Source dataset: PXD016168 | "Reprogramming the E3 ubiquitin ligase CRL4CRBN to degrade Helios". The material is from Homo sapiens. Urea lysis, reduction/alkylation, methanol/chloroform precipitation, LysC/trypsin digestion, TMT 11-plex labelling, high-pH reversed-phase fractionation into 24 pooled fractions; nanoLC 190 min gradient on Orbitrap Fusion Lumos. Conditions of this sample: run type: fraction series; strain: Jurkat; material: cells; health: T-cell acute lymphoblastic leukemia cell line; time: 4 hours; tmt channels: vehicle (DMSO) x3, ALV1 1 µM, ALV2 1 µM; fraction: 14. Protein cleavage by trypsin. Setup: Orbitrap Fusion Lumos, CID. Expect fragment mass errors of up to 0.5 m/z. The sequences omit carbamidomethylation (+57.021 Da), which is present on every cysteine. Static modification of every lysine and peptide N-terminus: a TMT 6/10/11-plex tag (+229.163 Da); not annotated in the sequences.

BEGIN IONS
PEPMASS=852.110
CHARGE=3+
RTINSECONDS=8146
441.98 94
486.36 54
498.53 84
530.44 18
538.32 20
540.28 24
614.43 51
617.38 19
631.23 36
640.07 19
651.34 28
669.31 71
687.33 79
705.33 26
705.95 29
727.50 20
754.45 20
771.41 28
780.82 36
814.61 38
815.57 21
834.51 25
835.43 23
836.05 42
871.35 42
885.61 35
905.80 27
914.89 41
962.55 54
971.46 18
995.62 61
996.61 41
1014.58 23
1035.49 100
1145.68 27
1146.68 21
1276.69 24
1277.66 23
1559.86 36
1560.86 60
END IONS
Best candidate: QCVHQIPSVMMEASIQPITR (prob. 99%)
Modified residues: only the fixed ones
Elemental formula: C106[13C]4H185N30[15N]O32S3
Bonds covered: 12 of 19
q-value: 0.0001
Observed mass: 2553.308 Da
Residues whose order the peaks leave open: Q1-V3, P7-V9, P17-R20
Peak identities: 441.98 b5++ | 486.36 y4 | 498.53 b6++ | 614.43 y5 | 617.38 b3 | 640.07 b9++ | 705.33 b10++ | 727.50 y6 | 754.45 b4 | 780.82 y14++ | 814.61 y7 | 815.57 y7 13C | 871.35 b13++ | 885.61 y8 | 905.80 b14-H2O++ | 914.89 b14++ | 971.46 b15++ | 995.62 b6 | 996.61 b6 13C | 1014.58 y9 | 1035.49 b16++ | 1145.68 y10 | 1146.68 y10 13C | 1276.69 y11 | 1277.66 y11 13C | 1559.86 y14